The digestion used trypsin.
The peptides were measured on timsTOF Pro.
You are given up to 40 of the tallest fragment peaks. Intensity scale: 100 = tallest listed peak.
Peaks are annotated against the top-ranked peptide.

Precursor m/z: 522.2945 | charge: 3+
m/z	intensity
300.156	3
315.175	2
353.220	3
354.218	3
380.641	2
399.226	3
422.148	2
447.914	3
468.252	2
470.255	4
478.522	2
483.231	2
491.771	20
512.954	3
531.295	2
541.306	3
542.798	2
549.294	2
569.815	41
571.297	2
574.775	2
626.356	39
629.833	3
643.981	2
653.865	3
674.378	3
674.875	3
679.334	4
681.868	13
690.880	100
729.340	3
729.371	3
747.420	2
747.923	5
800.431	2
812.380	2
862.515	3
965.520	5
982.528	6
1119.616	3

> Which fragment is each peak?
y6 (729.371), y8 +PR (982.528), y8^2 (491.771), y9^2 +V (541.306), y10^2 +G (569.815), y11^2 +L (626.356), y12^2 +E (690.880), y13^2 +I (747.420), y8-NH3 (965.520), y12-H2O^2 (681.868), internal-ELG (300.156), internal-ELGV (399.226)

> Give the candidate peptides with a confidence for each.
AIELGVPRPELQDK (99%)

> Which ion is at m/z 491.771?
m/z 491.771, ion y8^2, the last 8 residues (PRPELQDK), charge 2+.

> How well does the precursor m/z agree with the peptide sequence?
Calculated m/z: 522.2946; error: -0.2 ppm.